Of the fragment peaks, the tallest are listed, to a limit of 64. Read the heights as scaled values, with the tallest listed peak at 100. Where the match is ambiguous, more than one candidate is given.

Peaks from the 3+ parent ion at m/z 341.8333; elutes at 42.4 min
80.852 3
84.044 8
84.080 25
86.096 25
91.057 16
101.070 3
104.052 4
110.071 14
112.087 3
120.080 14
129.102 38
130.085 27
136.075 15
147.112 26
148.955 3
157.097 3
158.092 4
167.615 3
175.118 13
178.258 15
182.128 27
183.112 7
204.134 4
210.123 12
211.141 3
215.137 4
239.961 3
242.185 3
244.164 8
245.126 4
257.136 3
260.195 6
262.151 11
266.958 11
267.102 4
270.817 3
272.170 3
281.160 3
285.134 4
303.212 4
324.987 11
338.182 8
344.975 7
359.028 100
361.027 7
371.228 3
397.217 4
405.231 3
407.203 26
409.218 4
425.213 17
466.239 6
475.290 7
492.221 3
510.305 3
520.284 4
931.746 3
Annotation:
| m/z | ion |
|---|---|
| 175.118 | y1 |
| 262.151 | y2 |
| 409.218 | y3 |
| 466.239 | y4 |
| 158.092 | y1-NH3 |
| 245.126 | y2-NH3 |
| 84.044 | immonium Q-NH3 |
| 84.080 | immonium K-NH3 |
| 101.070 | immonium Q |
| 112.087 | immonium R-NH3 |
| 120.080 | immonium F |
Top candidate: KDDAQGFSR
Est. probability: 90%
Error: -0.1 ppm | Matched intensity: 16% | Residues whose order the peaks leave open: K1-Q5

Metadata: Protein cleavage by trypsin. Which fragmentation method? HCD.